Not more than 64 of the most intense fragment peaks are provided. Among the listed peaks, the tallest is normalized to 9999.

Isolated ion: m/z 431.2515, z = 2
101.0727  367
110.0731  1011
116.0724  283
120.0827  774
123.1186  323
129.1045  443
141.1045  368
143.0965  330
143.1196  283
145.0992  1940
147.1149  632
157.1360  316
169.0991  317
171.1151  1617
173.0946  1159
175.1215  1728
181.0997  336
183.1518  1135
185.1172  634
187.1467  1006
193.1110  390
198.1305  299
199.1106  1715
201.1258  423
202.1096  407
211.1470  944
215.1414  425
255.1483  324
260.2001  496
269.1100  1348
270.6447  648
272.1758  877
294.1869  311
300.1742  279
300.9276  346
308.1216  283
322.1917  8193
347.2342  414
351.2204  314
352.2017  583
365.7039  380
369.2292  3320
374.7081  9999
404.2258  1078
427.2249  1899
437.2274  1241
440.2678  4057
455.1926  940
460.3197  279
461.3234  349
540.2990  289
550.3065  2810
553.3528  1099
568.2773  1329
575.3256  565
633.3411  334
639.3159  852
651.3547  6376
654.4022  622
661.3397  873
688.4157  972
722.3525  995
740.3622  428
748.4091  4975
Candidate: IPTLDFR 99%
Theoretical neutral mass: 860.4756 Da
Error: +14.9 ppm
Explained intensity: 56%
Backbone bonds with an ion: 5 of 6
Stretches of unproven order: L4-D5
Peaks accounted for:
175.1215 → y1+
322.1917 → y2+
550.3065 → y4+
651.3547 → y5+
748.4091 → y6+
374.7081 → y6++
211.1470 → b2+
633.3411 → y5-H2O+
365.7039 → y6-H2O++
294.1869 → b3-H2O+
183.1518 → a2+
171.1151 → internal PT-CO
181.0997 → internal PT-H2O
187.1467 → internal TL-CO
199.1106 → internal PT
215.1414 → internal TL
427.2249 → internal PTLD
120.0827 → F immonium

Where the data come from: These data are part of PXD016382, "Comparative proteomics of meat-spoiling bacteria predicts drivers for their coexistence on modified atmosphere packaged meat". Sample conditions: material: bacterial cells; medium: meat simulation medium; time: exponential growth phase. Protease: trypsin. Which instrument and fragmentation? Q Exactive HF-X and HCD.